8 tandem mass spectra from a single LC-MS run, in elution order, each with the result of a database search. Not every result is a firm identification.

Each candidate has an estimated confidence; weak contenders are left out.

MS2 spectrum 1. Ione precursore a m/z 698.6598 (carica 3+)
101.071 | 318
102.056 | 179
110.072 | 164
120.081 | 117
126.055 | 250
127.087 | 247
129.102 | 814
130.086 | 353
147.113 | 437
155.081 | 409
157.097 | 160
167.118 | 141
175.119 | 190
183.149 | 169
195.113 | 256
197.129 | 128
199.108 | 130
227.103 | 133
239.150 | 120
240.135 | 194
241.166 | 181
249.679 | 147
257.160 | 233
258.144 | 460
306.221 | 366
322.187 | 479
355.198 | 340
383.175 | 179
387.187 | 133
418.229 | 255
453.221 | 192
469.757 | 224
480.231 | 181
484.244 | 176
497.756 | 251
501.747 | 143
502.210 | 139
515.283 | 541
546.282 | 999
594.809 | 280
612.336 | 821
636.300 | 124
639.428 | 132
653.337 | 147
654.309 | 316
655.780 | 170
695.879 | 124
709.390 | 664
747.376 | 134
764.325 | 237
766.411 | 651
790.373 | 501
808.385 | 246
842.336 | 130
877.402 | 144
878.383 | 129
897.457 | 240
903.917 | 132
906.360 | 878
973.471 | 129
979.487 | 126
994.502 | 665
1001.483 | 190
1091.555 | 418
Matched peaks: 147.113 (y1 +K), 418.229 (y4 +PSS), 515.283 (y5 +P), 258.144 (y5(2+)), 612.336 (y6 +P), 709.390 (y7 +P), 766.411 (y8 +G), 897.457 (y9 +M), 994.502 (y10 +P), 497.756 (y10(2+)), 1091.555 (y11 +P), 546.282 (y11(2+)), 594.809 (y12(2+) +P), 197.129 (b2 +VP), 355.198 (b4 +AS), 484.244 (b5 +E), 906.360 (b9), 129.102 (y1-H2O), 130.086 (y1-NH3), 654.309 (b7-H3PO4), 808.385 (b9-H3PO4), 127.087 (internal-PG-CO), 155.081 (internal-PG), 167.118 (internal-PP-CO), 195.113 (internal-PP), 383.175 (internal-PPMG), 480.231 (internal-PPPMG), 102.056 (immonium E)
Sequence: VPASETS(ph)PGPPPMGPPPPSSK (80%); else VPASET(ph)SPGPPPMGPPPPSSK (10%); else VPAS(ph)ETSPGPPPMGPPPPSSK (5%)
Measured neutral mass: 2092.958 Da

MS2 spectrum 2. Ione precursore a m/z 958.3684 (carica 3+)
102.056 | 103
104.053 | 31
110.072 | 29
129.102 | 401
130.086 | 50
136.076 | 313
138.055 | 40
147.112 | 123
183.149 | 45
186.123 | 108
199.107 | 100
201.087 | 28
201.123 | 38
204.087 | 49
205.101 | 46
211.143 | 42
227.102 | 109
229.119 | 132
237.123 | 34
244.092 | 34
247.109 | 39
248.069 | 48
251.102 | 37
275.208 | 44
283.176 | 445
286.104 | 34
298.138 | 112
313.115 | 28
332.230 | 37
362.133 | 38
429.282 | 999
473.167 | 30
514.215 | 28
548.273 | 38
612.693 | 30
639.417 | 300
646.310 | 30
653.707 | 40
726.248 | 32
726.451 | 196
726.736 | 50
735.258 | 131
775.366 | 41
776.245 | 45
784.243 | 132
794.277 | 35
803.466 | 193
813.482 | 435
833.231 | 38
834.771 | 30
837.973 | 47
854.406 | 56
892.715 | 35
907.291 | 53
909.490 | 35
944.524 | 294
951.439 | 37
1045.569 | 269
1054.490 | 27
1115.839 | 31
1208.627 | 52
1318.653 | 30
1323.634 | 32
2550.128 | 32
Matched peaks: 147.112 (y1 +K), 275.208 (y2 +K), 332.230 (y3 +G), 429.282 (y4 +P), 639.417 (y6 +PL), 726.451 (y7 +S), 813.482 (y8 +S), 944.524 (y9 +M), 1045.569 (y10 +T), 1208.627 (y11 +Y), 229.119 (b2 +LD), 833.231 (b13(2+)), 129.102 (y1-H2O), 130.086 (y1-NH3), 775.366 (y14-NH3(2+)), 951.439 (y17-H3PO4(2+)), 298.138 (b3-H3PO4), 514.215 (b5-H3PO4), 726.736 (b12-H3PO4(2+)), 784.243 (b13-H3PO4(2+)), 201.123 (a2), 183.149 (internal-PL-CO), 186.123 (internal-GK), 211.143 (internal-PL), 244.092 (internal-EN), 283.176 (internal-PGK), 102.056 (immonium E), 104.053 (immonium M), 110.072 (immonium H), 136.076 (immonium Y)
Sequence: LDS(ph)SEM(ox)DHS(ph)ENEDYTMSSPLPGKK (70%); else LDSS(ph)EM(ox)DHS(ph)ENEDYTMSSPLPGKK (25%)
Measured neutral mass: 2872.083 Da

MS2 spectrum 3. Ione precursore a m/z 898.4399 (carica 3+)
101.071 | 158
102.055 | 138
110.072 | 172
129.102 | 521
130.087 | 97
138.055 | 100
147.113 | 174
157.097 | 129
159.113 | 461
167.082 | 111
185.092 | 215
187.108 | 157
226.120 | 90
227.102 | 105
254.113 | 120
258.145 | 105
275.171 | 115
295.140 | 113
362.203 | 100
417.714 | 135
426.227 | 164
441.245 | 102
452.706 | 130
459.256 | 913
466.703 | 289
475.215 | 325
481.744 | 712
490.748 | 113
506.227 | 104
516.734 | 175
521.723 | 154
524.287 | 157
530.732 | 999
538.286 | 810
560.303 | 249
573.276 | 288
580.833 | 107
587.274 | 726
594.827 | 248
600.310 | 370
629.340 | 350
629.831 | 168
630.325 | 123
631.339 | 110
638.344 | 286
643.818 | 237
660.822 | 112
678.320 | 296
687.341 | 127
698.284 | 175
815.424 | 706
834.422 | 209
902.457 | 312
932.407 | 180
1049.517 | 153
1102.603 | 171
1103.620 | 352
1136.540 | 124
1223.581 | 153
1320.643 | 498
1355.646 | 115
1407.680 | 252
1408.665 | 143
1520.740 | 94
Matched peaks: 147.113 (y1 +K), 275.171 (y2 +Q), 362.203 (y3 +S), 459.256 (y4 +P), 560.303 (y5 +T), 631.339 (y6 +A), 815.424 (y8 +PS), 902.457 (y9 +S), 1049.517 (y10 +F), 1223.581 (y12 +SS), 1320.643 (y13 +P), 660.822 (y13(2+)), 1407.680 (y14 +S), 187.108 (b2 +SV), 698.284 (b6), 932.407 (b8 +PH), 466.703 (b8(2+)), 530.732 (b9(2+) +Q), 587.274 (b10(2+) +L), 643.818 (b11(2+) +L), 129.102 (y1-H2O), 130.087 (y1-NH3), 258.145 (y2-NH3), 441.245 (y4-H2O), 600.310 (b6-H3PO4), 834.422 (b8-H3PO4), 417.714 (b8-H3PO4(2+)), 481.744 (b9-H3PO4(2+)), 521.723 (b9-H2O(2+)), 538.286 (b10-H3PO4(2+)), 594.827 (b11-H3PO4(2+)), 1355.646 (b12-H2O), 638.344 (b12-H3PO4(2+)), 678.320 (b12-H2O(2+)), 159.113 (a2), 157.097 (internal-SP-CO), 167.082 (internal-SP-H2O), 185.092 (internal-SP), 506.227 (internal-PSSFS), 101.071 (immonium Q), 110.072 (immonium H)
Sequence: SVSTRS(ph)PHQLLSPSSFSPSATPSQK (45%); else SVS(ph)TRSPHQLLSPSSFSPSATPSQK (30%); else SVST(ph)RSPHQLLSPSSFSPSATPSQK (15%)
Measured neutral mass: 2692.298 Da

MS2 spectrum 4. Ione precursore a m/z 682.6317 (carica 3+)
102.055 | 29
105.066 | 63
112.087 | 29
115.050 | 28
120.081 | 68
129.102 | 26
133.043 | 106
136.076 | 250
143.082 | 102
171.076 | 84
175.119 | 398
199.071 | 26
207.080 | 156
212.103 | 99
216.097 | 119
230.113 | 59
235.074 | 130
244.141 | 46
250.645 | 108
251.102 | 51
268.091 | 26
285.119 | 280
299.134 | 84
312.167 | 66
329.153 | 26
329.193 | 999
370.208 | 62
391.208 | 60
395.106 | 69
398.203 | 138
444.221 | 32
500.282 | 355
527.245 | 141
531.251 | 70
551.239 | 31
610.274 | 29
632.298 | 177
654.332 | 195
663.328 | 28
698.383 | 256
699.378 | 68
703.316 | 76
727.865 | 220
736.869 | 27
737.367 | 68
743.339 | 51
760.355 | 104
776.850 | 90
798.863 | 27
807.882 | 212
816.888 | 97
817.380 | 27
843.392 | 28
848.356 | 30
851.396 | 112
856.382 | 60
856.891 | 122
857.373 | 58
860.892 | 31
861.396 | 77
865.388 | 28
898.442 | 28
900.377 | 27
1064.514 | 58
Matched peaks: 175.119 (y1 +R), 329.193 (y3 +PG), 444.221 (y4 +D), 531.251 (y5 +S), 632.298 (y6 +T), 760.355 (y7 +Q), 861.396 (y8 +T), 216.097 (b2 +SQ), 312.167 (y3-NH3), 743.339 (y7-NH3), 843.392 (y8-H2O), 199.071 (b2-NH3), 285.119 (b3-H3PO4), 398.203 (b4-H3PO4), 212.103 (internal-PN), 230.113 (internal-TQ), 299.134 (internal-PNS), 527.245 (internal-PNSLD), 112.087 (immonium R-NH3), 136.076 (immonium Y)
Sequence: SQS(ph)LPNSLDYTQTSDPGR (45%); else SQSLPNS(ph)LDYTQTSDPGR (35%); else SQSLPNSLDY(ph)TQTSDPGR (15%)
Measured neutral mass: 2044.873 Da

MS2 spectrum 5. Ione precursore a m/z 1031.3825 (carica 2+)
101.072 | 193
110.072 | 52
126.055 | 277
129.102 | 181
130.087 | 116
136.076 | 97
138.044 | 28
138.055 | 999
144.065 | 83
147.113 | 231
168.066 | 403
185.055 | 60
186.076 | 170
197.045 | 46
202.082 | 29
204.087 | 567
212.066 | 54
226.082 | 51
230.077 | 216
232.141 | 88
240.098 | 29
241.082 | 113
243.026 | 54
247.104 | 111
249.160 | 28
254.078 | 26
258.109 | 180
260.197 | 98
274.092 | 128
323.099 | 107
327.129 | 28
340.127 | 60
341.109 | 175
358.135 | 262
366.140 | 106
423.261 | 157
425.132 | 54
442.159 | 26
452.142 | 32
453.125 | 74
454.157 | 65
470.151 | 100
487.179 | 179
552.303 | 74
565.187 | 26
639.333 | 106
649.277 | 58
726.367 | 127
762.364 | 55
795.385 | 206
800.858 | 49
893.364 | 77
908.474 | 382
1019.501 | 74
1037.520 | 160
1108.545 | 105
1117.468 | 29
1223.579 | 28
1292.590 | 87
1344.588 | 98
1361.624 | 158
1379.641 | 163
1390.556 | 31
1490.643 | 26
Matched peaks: 147.113 (y1 +K), 260.197 (y2 +I), 423.261 (y3 +Y), 552.303 (y4 +E), 639.333 (y5 +S), 726.367 (y6 +S), 893.364 (y7 +S(ph)), 230.077 (b2 +DN), 358.135 (b3 +Q), 487.179 (b4 +E), 129.102 (y1-H2O), 130.087 (y1-NH3), 795.385 (y7-H3PO4), 908.474 (y8-H3PO4), 1037.520 (y9-H3PO4), 1108.545 (y10-H3PO4), 1223.579 (y11-H3PO4), 212.066 (b2-H2O), 340.127 (b3-H2O), 341.109 (b3-NH3), 470.151 (b4-NH3), 202.082 (a2), 101.072 (immonium Q), 136.076 (immonium Y)
Sequence: DNQESS(ph)DAELS(ph)SSEYIK (55%); else DNQES(ph)SDAELS(ph)SSEYIK (45%)
Measured neutral mass: 2060.750 Da

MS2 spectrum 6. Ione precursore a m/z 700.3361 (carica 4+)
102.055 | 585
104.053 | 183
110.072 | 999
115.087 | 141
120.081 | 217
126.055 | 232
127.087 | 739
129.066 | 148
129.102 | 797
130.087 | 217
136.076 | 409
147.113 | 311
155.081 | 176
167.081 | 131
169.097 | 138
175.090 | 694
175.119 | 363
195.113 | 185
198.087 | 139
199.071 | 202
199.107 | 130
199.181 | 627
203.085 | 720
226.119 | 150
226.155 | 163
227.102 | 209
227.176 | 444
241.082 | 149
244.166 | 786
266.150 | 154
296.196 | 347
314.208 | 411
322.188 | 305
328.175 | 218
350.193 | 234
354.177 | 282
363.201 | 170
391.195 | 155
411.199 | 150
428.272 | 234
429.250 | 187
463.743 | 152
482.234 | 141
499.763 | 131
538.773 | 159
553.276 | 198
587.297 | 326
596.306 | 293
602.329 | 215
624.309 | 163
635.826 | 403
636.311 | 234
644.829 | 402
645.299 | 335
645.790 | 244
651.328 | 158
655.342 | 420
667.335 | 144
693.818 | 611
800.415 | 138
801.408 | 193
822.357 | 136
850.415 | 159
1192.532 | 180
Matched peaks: 147.113 (y1 +K), 244.166 (y2 +P), 429.250 (y4 +GQ), 655.342 (y6 +PE), 328.175 (y6(2+)), 1192.532 (y11), 645.299 (y12(2+) +P), 693.818 (y13(2+) +P), 227.176 (b2 +LL), 314.208 (b3 +S), 129.102 (y1-H2O), 130.087 (y1-NH3), 226.155 (y2-H2O), 596.306 (y12-H3PO4(2+)), 644.829 (y13-H3PO4(2+)), 296.196 (b3-H2O), 199.181 (a2), 226.119 (internal-PGA), 266.150 (internal-PPA), 354.177 (internal-PGAQ), 363.201 (internal-PPPA), 411.199 (internal-PGAQG), 482.234 (internal-PGAQGA), 102.055 (immonium E), 104.053 (immonium M)
Sequence: LLSMPGAQGAAAAGSEPPPATTS(ph)PEGQPK (55%); else LLSMPGAQGAAAAGSEPPPAT(ph)TSPEGQPK (25%); else LLSMPGAQGAAAAGSEPPPATT(ph)SPEGQPK (10%)
Measured neutral mass: 2797.315 Da

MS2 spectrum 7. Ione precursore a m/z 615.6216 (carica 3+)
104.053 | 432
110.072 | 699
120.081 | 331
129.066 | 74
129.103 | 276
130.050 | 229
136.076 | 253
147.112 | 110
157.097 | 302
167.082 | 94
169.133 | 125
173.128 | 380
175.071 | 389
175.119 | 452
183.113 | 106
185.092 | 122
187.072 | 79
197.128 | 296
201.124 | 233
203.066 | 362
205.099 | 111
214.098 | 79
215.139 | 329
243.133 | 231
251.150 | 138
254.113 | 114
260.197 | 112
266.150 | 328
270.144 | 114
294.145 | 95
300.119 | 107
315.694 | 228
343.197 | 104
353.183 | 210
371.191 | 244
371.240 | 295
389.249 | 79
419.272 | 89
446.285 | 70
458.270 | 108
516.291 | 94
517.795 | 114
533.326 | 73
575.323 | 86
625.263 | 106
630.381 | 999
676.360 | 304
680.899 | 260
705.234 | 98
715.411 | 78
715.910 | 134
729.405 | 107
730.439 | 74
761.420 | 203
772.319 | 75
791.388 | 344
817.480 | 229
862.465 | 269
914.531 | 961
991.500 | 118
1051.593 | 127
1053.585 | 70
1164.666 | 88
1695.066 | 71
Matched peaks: 147.112 (y1 +K), 260.197 (y2 +L), 533.326 (y5 +SSV), 630.381 (y6 +P), 315.694 (y6(2+)), 761.420 (y7 +M), 862.465 (y8 +T), 243.133 (b2 +LE), 129.103 (y1-H2O), 772.319 (b7-H3PO4), 215.139 (a2), 371.191 (internal-PSSV), 104.053 (immonium M)
Sequence: LEEAMS(ph)ELTMPSSVLK (98%)
Modifications: phosphorylation on S6
Intensity explained: 26%
Measured neutral mass: 1843.843 Da
Residues whose order the peaks leave open: L1-E2, E3-L8, S12-V14

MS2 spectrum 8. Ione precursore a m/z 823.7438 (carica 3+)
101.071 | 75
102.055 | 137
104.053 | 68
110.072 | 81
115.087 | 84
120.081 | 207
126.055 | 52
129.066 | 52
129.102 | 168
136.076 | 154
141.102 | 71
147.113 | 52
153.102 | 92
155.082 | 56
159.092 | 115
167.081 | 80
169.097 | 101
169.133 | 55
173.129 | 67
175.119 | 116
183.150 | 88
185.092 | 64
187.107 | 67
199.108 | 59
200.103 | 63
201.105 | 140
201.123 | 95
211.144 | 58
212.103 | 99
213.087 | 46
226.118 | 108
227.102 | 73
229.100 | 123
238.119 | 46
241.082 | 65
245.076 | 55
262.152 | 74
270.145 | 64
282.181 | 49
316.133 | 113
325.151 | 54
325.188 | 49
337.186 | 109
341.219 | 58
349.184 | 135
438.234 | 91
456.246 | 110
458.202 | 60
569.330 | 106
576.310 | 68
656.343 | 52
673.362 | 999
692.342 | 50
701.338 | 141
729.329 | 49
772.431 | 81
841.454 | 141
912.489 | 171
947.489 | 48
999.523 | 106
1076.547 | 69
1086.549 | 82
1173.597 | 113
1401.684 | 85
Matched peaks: 175.119 (y1 +R), 262.152 (y2 +S), 349.184 (y3 +S), 576.310 (y5 +NL), 673.362 (y6 +P), 337.186 (y6(2+)), 772.431 (y7 +V), 201.123 (b2 +LS), 656.343 (y6-NH3), 841.454 (y8-H3PO4), 912.489 (y9-H3PO4), 999.523 (y10-H3PO4), 1086.549 (y11-H3PO4), 1173.597 (y12-H3PO4), 1401.684 (y14-H3PO4), 701.338 (y14-H3PO4(2+)), 282.181 (b3-H2O), 456.246 (b5-H2O), 569.330 (b6-H2O), 173.129 (a2), 101.071 (internal-AG-CO), 129.066 (internal-AG), 141.102 (internal-AP-CO), 169.097 (internal-AP), 187.107 (internal-SV), 200.103 (internal-AAG), 201.105 (internal-PM-CO), 212.103 (internal-PN), 226.118 (internal-GAP), 229.100 (internal-PM), 316.133 (internal-PMS), 325.188 (internal-PNL), 104.053 (immonium M)
Sequence: LSVSSLLAAGAPMSSSAS(ph)VPNLSSR (98%)
Modifications: phosphorylation on S18
Intensity explained: 62%
Measured neutral mass: 2468.210 Da
Residues whose order the peaks leave open: L1-S2, V3-S18, N21-L22

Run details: Sample organism: Homo sapiens. Recorded for this sample: health: multiple myeloma; strain: AMO-1; extract: phosphopeptide enrichment (Fe3+-IMAC). Peptides were generated by digestion with trypsin. Which instrument and fragmentation? Q Exactive Plus and HCD.